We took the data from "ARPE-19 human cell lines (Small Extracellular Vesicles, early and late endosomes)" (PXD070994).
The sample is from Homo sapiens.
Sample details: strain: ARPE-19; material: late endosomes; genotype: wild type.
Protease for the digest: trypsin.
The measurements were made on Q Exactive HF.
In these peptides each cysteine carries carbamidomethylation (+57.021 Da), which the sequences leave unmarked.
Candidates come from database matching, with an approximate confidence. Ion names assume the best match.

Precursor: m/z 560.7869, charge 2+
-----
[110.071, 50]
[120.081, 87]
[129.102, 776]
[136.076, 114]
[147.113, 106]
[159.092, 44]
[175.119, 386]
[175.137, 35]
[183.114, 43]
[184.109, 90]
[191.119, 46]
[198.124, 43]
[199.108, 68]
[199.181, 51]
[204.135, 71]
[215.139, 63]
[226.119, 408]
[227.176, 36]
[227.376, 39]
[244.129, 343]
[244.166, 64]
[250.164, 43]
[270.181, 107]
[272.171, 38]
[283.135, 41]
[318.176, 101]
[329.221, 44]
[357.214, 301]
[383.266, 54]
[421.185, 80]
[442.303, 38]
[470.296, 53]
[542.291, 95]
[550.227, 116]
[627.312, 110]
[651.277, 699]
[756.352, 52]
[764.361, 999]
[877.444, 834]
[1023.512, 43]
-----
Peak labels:
m/z 764.36: y6
m/z 877.44: y7
m/z 651.28: y5
m/z 226.12: b2-H2O
m/z 175.12: y1
m/z 244.13: b2
m/z 357.21: b3
m/z 550.23: y4
m/z 421.19: y3
m/z 215.14: int IT
m/z 470.30: b4
m/z 199.18: int LI-CO
m/z 329.22: a3
m/z 442.30: a4
m/z 227.18: int LI
Putative peptide: DKLITEMDR, almost certain
Monoisotopic mass: 1119.5594 Da
Precursor error: -0.1 ppm
Share of listed intensity explained: 65%
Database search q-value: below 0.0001
From protein: Golgin subfamily B member 1 (GOLGB1, Q14789)
Neutral mass: 1119.559 Da